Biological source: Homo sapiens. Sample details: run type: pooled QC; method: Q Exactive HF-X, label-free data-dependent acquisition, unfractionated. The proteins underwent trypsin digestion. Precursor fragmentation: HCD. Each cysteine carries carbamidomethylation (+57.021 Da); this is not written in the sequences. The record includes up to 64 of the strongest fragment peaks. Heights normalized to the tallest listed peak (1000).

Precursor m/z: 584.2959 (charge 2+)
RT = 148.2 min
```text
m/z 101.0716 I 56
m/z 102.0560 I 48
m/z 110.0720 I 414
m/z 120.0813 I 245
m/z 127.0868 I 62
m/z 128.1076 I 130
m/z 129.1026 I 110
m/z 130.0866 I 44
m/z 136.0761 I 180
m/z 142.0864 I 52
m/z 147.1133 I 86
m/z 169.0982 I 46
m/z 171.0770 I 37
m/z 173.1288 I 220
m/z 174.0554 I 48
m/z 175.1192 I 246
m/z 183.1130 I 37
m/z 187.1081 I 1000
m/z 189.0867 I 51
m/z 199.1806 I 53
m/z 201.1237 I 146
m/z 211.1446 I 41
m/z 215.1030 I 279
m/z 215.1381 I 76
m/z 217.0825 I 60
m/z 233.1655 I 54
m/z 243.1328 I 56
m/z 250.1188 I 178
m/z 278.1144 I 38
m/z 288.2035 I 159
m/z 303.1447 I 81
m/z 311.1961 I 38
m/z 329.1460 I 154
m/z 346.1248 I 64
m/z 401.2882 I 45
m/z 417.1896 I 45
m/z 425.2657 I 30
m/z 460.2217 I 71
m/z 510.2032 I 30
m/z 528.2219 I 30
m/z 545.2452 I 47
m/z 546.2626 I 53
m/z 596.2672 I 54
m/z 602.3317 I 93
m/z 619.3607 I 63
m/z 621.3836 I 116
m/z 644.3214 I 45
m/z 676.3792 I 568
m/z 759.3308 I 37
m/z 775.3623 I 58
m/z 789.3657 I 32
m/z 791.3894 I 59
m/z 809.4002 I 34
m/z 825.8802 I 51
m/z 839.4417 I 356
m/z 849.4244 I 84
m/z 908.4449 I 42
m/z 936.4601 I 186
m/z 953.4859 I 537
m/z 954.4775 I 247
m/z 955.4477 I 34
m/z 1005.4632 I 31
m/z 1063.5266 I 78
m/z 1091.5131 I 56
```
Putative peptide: DVNYGW[+31.9898]IIR - fairly confident
Modifications: dioxidation on W6
Formula: C53H78N14O16
Calculated mass: 1166.5720 Da
Explained intensity: 52%
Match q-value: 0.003
Taxon: Homo sapiens
Stretches of unproven order: D1-V2
Identified fragments:
y1	175.1192
y2	288.2035
y3	401.2882
y4	619.3607
y5	676.3792
y6	839.4417
y7	953.4859
b2	215.1030
b3	329.1460
y4-NH3	602.3317
y7-NH3	936.4601
a2	187.1081
internal NY-CO	250.1188
internal NY	278.1144
Imm-Y	136.0761